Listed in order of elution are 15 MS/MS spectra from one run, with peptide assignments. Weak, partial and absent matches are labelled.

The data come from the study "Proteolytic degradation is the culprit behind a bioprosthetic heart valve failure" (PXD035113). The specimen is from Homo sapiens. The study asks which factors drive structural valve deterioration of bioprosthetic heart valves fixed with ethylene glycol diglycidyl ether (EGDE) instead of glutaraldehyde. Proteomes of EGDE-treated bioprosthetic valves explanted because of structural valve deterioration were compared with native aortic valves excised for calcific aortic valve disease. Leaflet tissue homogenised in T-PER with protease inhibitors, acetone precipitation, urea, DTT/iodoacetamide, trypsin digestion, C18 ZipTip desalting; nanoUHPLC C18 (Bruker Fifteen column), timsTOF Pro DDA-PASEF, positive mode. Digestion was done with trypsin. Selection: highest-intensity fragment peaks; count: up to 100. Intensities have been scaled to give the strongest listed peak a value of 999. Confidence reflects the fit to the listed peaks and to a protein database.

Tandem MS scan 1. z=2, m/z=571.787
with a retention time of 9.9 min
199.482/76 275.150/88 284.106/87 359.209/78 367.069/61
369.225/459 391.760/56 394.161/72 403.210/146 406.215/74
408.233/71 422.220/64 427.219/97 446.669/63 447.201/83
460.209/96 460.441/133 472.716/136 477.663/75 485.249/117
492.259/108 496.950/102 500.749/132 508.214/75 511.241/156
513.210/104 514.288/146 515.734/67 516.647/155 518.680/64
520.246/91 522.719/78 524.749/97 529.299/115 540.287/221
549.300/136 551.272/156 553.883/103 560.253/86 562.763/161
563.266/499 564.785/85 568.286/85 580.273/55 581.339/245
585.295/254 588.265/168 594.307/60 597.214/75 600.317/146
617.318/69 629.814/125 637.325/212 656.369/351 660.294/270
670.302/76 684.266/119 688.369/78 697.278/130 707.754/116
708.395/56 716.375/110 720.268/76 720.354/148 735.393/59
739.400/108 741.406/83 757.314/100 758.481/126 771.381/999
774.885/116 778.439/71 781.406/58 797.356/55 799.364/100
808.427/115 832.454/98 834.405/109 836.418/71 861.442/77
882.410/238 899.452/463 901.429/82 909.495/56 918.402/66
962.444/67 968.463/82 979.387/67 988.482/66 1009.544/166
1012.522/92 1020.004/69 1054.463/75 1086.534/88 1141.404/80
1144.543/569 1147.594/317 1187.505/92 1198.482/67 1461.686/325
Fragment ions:
  369.225 y3
  585.295 y5
  771.381 y6
  899.452 y7
  968.463 b8
  882.410 y7-NH3
  757.314 b6-NH3
  563.266 p-NH3²⁺
Interpretation: N[+0.9840]KQWSEPPR
Certainty: 80%
Runners-up: NKQWSEPPR picked at isotope +1, 5%
The 1 Da shift has two readings: isotope or deamidation.
Measured neutral mass: 1141.559 Da

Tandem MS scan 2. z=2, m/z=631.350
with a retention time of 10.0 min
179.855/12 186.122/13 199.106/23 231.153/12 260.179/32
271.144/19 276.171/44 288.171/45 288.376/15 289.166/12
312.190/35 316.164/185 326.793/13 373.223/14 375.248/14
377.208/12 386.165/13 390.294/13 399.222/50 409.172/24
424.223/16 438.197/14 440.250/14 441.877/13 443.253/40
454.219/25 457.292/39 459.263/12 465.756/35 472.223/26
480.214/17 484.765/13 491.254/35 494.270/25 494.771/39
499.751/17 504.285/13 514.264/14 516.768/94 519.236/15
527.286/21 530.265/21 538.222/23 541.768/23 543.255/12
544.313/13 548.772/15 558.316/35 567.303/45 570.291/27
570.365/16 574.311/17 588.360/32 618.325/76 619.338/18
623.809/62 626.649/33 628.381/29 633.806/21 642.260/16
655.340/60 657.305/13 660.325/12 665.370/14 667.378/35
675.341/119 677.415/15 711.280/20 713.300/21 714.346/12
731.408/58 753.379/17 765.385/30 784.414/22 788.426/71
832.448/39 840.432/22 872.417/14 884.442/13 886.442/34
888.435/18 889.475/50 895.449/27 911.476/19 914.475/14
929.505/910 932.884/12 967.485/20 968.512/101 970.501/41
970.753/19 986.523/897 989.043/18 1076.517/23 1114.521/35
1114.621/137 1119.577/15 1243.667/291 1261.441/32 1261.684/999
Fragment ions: none
Interpretation: unassigned
Measured neutral mass: 1260.685 Da

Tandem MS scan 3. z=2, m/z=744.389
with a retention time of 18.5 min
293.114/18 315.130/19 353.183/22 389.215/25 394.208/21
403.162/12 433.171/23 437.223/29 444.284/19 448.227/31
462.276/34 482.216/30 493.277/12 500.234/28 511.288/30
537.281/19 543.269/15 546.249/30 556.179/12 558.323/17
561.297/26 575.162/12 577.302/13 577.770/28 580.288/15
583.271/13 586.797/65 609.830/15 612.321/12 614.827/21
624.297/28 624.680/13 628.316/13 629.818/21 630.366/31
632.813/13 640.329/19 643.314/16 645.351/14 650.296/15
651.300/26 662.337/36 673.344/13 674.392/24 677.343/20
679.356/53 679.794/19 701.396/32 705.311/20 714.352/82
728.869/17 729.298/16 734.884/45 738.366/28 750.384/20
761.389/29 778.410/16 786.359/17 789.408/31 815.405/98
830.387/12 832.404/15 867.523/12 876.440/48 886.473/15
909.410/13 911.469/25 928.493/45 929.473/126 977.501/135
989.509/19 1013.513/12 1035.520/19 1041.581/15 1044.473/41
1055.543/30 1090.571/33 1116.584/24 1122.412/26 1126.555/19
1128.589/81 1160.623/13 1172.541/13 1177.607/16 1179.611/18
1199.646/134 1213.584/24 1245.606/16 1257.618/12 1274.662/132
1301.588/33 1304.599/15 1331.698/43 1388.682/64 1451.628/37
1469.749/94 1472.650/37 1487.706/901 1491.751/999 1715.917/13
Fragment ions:
  561.297 y5
  674.392 y6
  789.408 y7
  876.440 y8
  977.501 y9
  1090.571 y10
  1177.607 y11
  1274.662 y12
  1331.698 y13
  1388.682 y14
  511.288 b6
  1055.543 b11
  1126.555 b12
  537.281 y10-NH3²⁺
  1257.618 y12-NH3
  493.277 b6-H2O
Interpretation: VGGPSLTSDLQAQSK
Certainty: 90%
Runners-up: -
Elemental formula: C62H106N18O24
Explained intensity: 14%
Measured neutral mass: 1486.763 Da
Order taken from the database: Q13-K15

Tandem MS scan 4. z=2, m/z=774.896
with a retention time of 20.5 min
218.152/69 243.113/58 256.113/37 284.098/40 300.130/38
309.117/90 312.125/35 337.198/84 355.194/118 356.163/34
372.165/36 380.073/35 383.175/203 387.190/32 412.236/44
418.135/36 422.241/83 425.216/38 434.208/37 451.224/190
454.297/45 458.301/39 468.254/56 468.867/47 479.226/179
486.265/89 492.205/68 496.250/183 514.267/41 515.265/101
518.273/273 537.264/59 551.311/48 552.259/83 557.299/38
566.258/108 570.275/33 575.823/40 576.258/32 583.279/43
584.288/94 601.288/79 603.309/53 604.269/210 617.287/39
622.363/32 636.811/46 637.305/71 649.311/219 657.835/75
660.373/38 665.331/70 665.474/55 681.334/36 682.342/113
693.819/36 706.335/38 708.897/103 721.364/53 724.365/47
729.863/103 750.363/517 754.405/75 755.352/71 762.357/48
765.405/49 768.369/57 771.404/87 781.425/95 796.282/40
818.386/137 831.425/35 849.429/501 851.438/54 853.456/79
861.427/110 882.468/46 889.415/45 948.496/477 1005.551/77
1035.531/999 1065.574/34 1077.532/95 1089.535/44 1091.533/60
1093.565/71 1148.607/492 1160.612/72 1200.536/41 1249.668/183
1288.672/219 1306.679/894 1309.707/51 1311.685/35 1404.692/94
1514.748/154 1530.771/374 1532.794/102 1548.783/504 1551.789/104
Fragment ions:
  218.152 y2
  518.273 y4
  649.311 y5
  750.363 y6
  849.429 y7
  425.216 y7²⁺
  948.496 y8
  1035.531 y9
  1148.607 y10
  1249.668 y11
  1306.679 y12
  243.113 b2
  300.130 b3
  514.267 b5
  601.288 b6
  337.198 y3-H2O
  831.425 y7-H2O
  1288.672 y12-H2O
  383.175 b4-H2O
  496.250 b5-H2O
  583.279 b6-H2O
  682.342 b7-H2O
  781.425 b8-H2O
  882.468 b9-H2O
  486.265 a5
  1548.783 p
  372.165 internal-YHA
Interpretation: [+57.0215]-GQGTLSVVTMYHAK
Certainty: 50%
Runners-up: -
Measured neutral mass: 1547.777 Da

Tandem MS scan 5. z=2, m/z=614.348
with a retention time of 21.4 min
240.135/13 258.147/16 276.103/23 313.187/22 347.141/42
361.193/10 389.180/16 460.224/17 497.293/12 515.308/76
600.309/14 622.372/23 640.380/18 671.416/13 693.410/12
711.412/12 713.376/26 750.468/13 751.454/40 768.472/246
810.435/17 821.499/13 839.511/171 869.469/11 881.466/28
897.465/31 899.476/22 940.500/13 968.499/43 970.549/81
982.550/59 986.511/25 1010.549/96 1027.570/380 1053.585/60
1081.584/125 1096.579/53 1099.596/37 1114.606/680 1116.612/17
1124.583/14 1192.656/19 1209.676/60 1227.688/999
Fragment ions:
  671.416 y6
  768.472 y7
  839.511 y8
  970.549 y9
  1027.570 y10
  1114.606 y11
  258.147 b3
  389.180 b4
  460.224 b5
  713.376 b7
  810.435 b8
  897.465 b9
  1010.549 b10
  1081.584 b11
  750.468 y7-H2O
  751.454 y7-NH3
  821.499 y8-H2O
  1096.579 y11-H2O
  240.135 b3-H2O
  361.193 a4
  869.469 a9
  982.550 a10
  1053.585 a11
  1227.688 p
  276.103 internal-SGM
  347.141 internal-SGMA
  622.372 internal-PRPSLA
Interpretation: ISGMAPRPSLAK
Certainty: 99%
Runners-up: -
Elemental formula: C53H94N16O15S
Explained intensity: 88%
Measured neutral mass: 1226.681 Da
Order taken from the database: none

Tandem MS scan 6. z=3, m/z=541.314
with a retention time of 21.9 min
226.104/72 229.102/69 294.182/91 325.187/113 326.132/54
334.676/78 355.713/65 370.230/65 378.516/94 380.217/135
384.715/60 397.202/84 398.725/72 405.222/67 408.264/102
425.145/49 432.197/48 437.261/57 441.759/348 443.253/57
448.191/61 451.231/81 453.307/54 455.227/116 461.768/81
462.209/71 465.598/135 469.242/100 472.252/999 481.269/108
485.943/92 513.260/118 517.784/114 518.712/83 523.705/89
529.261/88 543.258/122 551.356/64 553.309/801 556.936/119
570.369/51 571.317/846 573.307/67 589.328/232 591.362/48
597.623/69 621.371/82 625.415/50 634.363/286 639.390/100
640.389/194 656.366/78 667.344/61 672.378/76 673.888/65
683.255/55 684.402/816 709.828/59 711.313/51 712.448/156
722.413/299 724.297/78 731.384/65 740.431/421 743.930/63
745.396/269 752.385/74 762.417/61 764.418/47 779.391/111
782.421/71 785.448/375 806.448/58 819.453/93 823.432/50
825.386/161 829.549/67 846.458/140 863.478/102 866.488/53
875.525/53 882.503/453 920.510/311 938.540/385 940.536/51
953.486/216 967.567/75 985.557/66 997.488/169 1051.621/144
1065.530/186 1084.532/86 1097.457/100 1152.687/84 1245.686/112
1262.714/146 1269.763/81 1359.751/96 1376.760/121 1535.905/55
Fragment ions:
  472.252 y4
  571.317 y5
  684.402 y6
  785.448 y7
  882.503 y8
  441.759 y8²⁺
  639.390 b6
  740.431 b7
  938.540 b9
  1051.621 b10
  455.227 y4-NH3
  553.309 y5-H2O
  384.715 y7-NH3²⁺
  1376.760 y13-H2O
  621.371 b6-H2O
  722.413 b7-H2O
  920.510 b9-H2O
  1262.714 b12-NH3
  325.187 internal-VPQ
  443.253 internal-TLVE
Interpretation: KVPQVSTPTLVEVS[-18.0106]R
Certainty: 20%
Runners-up: KVPQVSTPTLVE[-18.0106]VSR, 15%
The peaks do not settle the modification site.
Measured neutral mass: 1620.920 Da

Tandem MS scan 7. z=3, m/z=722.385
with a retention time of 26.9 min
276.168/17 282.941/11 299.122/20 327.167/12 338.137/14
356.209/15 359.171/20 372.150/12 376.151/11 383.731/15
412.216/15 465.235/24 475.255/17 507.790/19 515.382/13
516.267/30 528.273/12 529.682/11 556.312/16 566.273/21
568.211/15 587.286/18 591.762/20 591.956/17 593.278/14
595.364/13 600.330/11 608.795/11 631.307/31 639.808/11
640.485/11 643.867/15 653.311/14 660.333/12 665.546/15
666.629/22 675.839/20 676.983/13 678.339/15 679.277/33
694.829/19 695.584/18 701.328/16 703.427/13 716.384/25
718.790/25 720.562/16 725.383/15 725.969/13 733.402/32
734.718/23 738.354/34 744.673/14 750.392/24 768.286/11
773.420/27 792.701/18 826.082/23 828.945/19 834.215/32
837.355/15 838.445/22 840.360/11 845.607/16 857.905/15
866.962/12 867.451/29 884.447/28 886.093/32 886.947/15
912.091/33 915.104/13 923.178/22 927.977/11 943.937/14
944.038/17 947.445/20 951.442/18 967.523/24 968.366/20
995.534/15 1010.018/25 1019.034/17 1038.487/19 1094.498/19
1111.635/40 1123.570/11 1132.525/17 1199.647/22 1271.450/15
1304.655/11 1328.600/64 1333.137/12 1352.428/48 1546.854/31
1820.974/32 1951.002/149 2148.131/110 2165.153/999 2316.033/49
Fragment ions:
  507.790 y8²⁺
  1111.635 y9
  556.312 y9²⁺
  773.420 y13²⁺
  1820.974 y15
  733.402 b6
  1010.018 b17²⁺
  276.168 y2-H2O
  828.945 y14-NH3²⁺
  327.167 b3-H2O
  927.977 b16-NH3²⁺
  716.384 p-H2O³⁺
Interpretation: SKEFQLFSSPH[+57.0215]GKDLLFK
Certainty: 20%
Runners-up: SKEFQLFSSPHGK[+57.0215]DLLFK, 10%; SKEFQLFSSPHGKD[+57.0215]LLFK, 5%
The peaks do not settle the modification site.
Measured neutral mass: 2164.133 Da

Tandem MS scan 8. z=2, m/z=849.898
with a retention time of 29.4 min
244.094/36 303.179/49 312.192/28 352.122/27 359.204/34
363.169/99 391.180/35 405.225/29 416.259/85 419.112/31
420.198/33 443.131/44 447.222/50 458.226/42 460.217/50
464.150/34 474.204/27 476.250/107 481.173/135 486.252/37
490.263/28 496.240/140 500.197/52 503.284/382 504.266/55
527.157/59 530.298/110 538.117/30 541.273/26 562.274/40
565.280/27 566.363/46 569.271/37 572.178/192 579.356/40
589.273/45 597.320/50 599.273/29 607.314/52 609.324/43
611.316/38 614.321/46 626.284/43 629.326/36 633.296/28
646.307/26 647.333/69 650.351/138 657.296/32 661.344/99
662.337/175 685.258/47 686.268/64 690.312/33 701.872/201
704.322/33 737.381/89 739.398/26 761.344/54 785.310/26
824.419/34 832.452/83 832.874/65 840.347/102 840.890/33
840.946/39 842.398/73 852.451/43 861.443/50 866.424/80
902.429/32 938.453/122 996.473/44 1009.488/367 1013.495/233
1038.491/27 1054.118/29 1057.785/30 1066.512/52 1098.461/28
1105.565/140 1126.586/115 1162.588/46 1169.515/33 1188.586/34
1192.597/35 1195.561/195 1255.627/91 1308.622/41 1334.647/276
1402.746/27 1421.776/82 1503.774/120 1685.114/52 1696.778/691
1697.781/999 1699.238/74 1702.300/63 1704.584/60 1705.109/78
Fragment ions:
  303.179 y2
  416.259 y3
  530.298 y4
  661.344 y5
  824.419 y6
  938.453 y7
  1009.488 y8
  1195.561 y9
  1308.622 y10
  244.094 b3
  690.312 b6
  761.344 b7
  1169.515 b10
  589.273 y9-H2O²⁺
  646.307 y10-NH3²⁺
  840.890 p-H2O²⁺
Interpretation: AGDFLE[+57.0215]ANYMNLQR
Certainty: 75%
Runners-up: -
Measured neutral mass: 1697.781 Da

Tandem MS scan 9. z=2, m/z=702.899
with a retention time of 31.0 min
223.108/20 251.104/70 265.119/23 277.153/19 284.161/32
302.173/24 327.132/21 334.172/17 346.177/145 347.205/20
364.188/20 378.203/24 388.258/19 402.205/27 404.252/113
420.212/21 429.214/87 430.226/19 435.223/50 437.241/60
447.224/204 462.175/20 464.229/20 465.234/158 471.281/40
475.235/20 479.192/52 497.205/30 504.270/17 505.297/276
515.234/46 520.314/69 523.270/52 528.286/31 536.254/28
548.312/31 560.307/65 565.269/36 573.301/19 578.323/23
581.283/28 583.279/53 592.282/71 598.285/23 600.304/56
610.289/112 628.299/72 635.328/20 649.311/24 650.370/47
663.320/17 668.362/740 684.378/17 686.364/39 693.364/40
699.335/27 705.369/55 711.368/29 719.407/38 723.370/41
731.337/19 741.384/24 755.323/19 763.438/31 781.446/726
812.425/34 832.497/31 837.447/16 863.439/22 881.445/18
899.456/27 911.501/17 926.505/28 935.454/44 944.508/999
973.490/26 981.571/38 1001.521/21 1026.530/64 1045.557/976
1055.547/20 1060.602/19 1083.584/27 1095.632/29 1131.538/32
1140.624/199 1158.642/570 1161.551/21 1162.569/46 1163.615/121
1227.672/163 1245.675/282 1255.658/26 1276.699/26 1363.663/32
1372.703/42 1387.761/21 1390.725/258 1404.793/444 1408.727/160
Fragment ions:
  520.314 y4
  719.407 y6
  832.497 y7
  1060.602 y9
  1163.615 y10
  1276.699 y11
  573.301 b5
  1095.632 b10
  548.312 b10²⁺
  1404.793 p
Interpretation: KICLDLQAPLYK
Certainty: 40%
Runners-up: -
Measured neutral mass: 1403.783 Da

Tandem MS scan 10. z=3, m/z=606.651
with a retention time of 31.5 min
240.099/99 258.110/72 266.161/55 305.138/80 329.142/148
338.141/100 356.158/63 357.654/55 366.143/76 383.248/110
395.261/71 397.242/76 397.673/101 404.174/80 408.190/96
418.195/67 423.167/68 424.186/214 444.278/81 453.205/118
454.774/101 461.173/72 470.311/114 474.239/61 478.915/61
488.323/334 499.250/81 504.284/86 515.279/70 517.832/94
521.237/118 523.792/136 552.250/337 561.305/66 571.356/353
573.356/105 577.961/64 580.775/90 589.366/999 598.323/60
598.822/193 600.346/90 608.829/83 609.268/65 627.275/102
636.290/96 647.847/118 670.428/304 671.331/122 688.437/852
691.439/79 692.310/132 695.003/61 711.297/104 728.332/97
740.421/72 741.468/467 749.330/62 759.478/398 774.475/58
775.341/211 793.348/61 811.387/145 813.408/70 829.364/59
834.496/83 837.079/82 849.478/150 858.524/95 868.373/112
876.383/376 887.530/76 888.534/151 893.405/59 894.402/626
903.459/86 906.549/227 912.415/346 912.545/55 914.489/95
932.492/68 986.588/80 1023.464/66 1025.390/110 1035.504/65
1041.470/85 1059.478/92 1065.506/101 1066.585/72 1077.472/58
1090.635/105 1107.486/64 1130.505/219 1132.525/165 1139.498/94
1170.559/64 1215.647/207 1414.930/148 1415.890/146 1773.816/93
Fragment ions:
  488.323 y4
  589.366 y5
  688.437 y6
  759.478 y7
  906.549 y8
  1090.635 y10
  258.110 b2
  627.275 b6
  728.332 b7
  912.415 b9
  1059.478 b10
  1130.505 b11
  470.311 y4-H2O
  571.356 y5-H2O
  670.428 y6-H2O
  741.468 y7-H2O
  888.534 y8-H2O
  240.099 b2-H2O
  338.141 b3-NH3
  424.186 b4-H2O
  552.250 b5-H2O
  609.268 b6-H2O
  711.297 b7-NH3
  793.348 b8-H2O
  894.402 b9-H2O
  1041.470 b10-H2O
Interpretation: QEPSQGTT[-18.0106]TFAVTSILR
Certainty: 60%
Runners-up: QEPSQGTTT[-18.0106]FAVTSILR, 25%
The peaks do not settle the modification site.
Measured neutral mass: 1816.931 Da

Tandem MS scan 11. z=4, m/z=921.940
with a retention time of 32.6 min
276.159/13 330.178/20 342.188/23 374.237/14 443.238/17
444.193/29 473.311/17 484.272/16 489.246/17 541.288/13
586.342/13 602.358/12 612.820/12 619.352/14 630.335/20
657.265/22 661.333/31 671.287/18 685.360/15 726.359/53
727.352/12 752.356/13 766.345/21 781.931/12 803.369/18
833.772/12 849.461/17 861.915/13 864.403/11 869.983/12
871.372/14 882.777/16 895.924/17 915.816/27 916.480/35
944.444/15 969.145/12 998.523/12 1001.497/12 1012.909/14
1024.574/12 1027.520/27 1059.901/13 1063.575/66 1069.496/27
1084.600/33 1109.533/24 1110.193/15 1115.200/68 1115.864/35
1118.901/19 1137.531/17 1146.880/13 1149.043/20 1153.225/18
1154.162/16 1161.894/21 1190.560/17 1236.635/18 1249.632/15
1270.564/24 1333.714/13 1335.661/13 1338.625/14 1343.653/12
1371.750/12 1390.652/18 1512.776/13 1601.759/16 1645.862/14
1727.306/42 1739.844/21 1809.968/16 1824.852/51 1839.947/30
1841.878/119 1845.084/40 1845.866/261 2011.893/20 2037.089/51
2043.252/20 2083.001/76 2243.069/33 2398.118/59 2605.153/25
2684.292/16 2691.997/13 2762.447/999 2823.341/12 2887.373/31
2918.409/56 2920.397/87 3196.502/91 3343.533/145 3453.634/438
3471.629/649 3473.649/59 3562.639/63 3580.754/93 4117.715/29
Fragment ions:
  374.237 y4
  473.311 y5
  1063.575 y11
  1739.844 y16
  2083.001 y19
  1149.043 y21²⁺
  2398.118 y22
  3196.502 y29
  3343.533 y30
  1115.200 y30³⁺
  3471.629 y31
  489.246 b4
  766.345 b6
  752.356 b13²⁺
  1137.531 b30³⁺
  861.915 y16-NH3²⁺
  1190.560 y22-H2O²⁺
  3453.634 y31-H2O
  1727.306 y31-H2O²⁺
  1270.564 b11-NH3
  2605.153 b22-NH3
Interpretation: NVQFNYPHTSVTDVTQNN[+0.9840]FHNYFGGSEIVVAGK
Certainty: 50%
Runners-up: NVQFNYPHTSVTDVTQNNFHN[+0.9840]YFGGSEIVVAGK, 30%; NVQFNYPHTSVTDVTQN[+0.9840]NFHNYFGGSEIVVAGK, 5%
The peaks do not settle the modification site.
Measured neutral mass: 3683.731 Da

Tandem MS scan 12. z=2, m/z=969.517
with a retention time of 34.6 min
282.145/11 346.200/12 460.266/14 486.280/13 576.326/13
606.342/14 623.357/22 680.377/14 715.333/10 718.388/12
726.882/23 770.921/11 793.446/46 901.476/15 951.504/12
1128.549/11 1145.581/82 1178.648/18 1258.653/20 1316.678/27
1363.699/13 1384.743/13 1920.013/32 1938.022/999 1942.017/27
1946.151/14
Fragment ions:
  1145.581 y11
  1258.653 y12
  726.882 y14²⁺
  623.357 b6
  680.377 b7
  793.446 b8
  1363.699 b13
  1128.549 y11-NH3
  1938.022 p
Interpretation: LAVTTHGLPCLAWASAQAK
Certainty: 90%
Runners-up: -
Elemental formula: C87H140N24O24S
Explained intensity: 82%
Measured neutral mass: 1937.019 Da
Order taken from the database: L1-T5, P9-W13, A14-K19

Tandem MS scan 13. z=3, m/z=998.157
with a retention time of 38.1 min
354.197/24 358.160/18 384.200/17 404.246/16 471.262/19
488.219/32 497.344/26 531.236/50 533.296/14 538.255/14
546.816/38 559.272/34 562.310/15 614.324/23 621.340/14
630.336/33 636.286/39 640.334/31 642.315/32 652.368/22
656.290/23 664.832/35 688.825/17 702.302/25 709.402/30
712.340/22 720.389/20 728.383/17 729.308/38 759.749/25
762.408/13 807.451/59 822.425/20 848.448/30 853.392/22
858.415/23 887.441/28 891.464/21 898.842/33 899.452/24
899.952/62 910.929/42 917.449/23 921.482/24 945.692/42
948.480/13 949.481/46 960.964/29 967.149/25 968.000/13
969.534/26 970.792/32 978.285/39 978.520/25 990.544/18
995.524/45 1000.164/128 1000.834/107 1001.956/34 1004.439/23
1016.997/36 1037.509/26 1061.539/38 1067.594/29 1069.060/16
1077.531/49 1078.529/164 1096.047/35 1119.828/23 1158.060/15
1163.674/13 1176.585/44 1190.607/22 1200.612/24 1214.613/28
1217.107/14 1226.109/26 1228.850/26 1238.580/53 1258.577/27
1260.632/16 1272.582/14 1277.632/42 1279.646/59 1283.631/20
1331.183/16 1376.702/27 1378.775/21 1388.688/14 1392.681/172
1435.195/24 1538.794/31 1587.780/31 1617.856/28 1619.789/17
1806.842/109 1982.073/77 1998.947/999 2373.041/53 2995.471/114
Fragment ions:
  404.246 y4
  533.296 y5
  948.480 y8
  1077.531 y9
  1176.585 y10
  1277.632 y11
  1376.702 y12
  858.415 b8
  1260.632 y11-NH3
  1587.780 y14-NH3
  656.290 b6-NH3
  712.340 b7-H2O
  899.952 b16-H2O²⁺
  949.481 b17-H2O²⁺
  1158.060 b20-NH3²⁺
Interpretation: MLLADQ[+0.9840]GQSWKEEVVTVETWQEGSLK
Certainty: 50%
Runners-up: MLLADQGQ[+0.9840]SWKEEVVTVETWQEGSLK, 25%
The peaks do not settle the modification site.
Measured neutral mass: 2991.449 Da

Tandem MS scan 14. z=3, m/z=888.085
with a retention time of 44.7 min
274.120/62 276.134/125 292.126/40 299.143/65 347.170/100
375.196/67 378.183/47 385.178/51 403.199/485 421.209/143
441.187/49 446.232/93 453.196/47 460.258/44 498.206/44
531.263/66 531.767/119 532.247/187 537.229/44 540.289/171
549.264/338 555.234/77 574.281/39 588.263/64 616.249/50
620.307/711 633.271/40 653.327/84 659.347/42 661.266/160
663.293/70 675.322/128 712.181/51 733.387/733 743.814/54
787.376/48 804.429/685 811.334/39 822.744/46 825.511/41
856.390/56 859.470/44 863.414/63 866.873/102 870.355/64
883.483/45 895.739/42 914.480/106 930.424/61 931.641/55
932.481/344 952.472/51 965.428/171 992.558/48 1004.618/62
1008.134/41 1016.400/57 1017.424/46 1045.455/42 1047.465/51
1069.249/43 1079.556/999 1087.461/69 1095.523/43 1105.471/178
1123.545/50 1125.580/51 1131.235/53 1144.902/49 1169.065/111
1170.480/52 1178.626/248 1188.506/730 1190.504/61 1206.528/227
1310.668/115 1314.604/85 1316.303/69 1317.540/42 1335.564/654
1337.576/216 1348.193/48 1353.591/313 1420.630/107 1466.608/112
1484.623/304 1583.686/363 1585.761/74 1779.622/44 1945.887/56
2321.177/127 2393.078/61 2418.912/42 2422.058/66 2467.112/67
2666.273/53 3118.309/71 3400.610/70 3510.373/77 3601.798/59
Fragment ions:
  421.209 y3
  549.264 y4
  620.307 y5
  733.387 y6
  804.429 y7
  932.481 y8
  1079.556 y9
  540.289 y9²⁺
  1178.626 y10
  441.187 b4
  498.206 b5
  661.266 b6
  1105.471 b11
  1206.528 b12
  1353.591 b13
  1484.623 b14
  1583.686 b15
  403.199 y3-H2O
  531.263 y4-H2O
  532.247 y4-NH3
  531.767 y9-NH3²⁺
  1016.400 b10-H2O
  1087.461 b11-H2O
  1188.506 b12-H2O
  1335.564 b13-H2O
  1466.608 b14-H2O
  299.143 a2
  633.271 a6
  276.134 internal-FQ
  460.258 internal-FQAL
Interpretation: YYGGGYGSTQATFMVFQALAQYQ[-17.0265]K
Certainty: 60%
Runners-up: YYGGGYGSTQATFMVFQALAQ[-17.0265]YQK, 10%
The peaks do not settle the modification site.
Measured neutral mass: 2661.233 Da

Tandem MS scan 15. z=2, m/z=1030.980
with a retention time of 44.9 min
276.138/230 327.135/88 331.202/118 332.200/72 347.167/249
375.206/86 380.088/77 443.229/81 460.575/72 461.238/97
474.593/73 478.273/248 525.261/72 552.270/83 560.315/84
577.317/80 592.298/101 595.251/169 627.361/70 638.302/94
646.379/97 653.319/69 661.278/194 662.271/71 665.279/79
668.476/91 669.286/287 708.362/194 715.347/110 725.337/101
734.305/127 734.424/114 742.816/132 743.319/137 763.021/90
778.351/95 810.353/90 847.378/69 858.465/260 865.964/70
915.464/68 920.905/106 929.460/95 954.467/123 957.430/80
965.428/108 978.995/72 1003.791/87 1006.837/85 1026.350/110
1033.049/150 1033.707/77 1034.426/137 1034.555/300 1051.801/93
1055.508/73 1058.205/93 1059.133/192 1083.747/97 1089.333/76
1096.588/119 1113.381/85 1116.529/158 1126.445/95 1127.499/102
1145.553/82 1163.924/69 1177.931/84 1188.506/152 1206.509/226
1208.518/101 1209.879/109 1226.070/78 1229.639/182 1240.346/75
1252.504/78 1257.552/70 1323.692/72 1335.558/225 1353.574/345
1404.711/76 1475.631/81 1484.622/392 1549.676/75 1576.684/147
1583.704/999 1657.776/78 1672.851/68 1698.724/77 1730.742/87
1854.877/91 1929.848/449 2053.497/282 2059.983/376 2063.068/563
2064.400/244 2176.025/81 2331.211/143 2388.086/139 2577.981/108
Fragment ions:
  331.202 y3
  478.273 y4
  708.362 y6
  327.135 b2
  1034.426 b10
  1206.509 b12
  1353.574 b13
  1484.622 b14
  1583.704 b15
  1730.742 b16
  1929.848 b18
  461.238 y4-NH3
  560.315 y5-NH3
  1188.506 b12-H2O
  1335.558 b13-H2O
  375.206 internal-VFQ
Interpretation: YYGGGYGSTQATFMVFQAL
Certainty: 85%
Runners-up: -
Elemental formula: C96H133N21O28S
Explained intensity: 28%
Measured neutral mass: 2059.945 Da
Order taken from the database: G3-Q10, A11-T12, Q17-A18